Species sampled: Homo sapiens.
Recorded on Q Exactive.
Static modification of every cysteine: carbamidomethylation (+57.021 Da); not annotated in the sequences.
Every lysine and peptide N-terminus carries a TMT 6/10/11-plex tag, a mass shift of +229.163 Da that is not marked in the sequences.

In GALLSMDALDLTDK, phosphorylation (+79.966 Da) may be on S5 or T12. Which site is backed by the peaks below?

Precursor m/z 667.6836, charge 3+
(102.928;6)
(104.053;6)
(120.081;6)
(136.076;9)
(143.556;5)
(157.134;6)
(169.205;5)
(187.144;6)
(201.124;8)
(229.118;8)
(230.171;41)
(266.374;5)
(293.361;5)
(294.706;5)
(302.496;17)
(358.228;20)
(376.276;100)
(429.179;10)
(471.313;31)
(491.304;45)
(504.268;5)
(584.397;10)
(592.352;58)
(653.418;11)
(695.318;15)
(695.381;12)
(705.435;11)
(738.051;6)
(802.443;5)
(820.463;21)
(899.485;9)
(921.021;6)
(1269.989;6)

The position is S5, as in GALLS[+79.9663]MDALDLTDK. Take y3+ at 592.352, y4+ at 705.435 and y5+ at 820.463: this evidence fits S5 and not T12.

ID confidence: 99%
Fragment annotation:
mz,ion
376.28,y1+
491.30,y2+
592.35,y3+
705.44,y4+
820.46,y5+
358.23,b2+
471.31,b3+
584.40,b4+
653.42,b5-H3PO4+
899.49,b7-H3PO4+
201.12,internal LD-CO
229.12,internal LD
104.05,imm M
230.17,intact tag